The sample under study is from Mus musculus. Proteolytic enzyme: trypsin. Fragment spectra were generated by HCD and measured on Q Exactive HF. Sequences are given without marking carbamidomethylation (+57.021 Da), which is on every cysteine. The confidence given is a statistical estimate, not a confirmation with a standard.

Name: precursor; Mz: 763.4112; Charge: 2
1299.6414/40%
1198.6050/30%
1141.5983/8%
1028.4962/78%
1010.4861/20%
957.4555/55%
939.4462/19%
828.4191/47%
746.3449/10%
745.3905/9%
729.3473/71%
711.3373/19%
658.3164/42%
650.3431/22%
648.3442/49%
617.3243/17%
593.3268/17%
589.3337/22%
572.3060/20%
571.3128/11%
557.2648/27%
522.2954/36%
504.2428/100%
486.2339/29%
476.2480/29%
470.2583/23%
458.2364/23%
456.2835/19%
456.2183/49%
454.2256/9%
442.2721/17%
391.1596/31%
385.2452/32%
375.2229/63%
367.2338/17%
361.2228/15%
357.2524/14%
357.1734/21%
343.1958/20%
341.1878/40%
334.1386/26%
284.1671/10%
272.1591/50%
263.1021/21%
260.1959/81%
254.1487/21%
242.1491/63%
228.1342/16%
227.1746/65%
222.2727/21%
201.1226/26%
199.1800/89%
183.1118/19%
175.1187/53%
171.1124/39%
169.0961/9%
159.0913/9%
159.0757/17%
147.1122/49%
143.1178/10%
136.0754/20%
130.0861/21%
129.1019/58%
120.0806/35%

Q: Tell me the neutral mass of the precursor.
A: 1524.808 Da, which is the difference m/z − 1.00728 multiplied by 2.

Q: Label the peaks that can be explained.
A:
147.11	y1
284.17	y2
341.19	y3
456.22	y4
557.26	y5
658.32	y6
729.35	y7
828.42	y8
957.46	y9
1028.50	y10
1141.60	y11
1198.61	y12
1299.64	y13
650.34	y13²⁺
227.17	b2
385.25	b4
129.10	y1-H2O
130.09	y1-NH3
711.34	y7-H2O
939.45	y9-H2O
1010.49	y10-H2O
367.23	b4-H2O
199.18	a2
143.12	int GL-CO
159.08	int TG
171.11	int GL
242.15	int GLA
254.15	int LTG-H2O
272.16	int LTG
343.20	int TGLA

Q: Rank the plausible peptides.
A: {"ILTGLAEVATTN[Deamidated]GHK": "very strong"}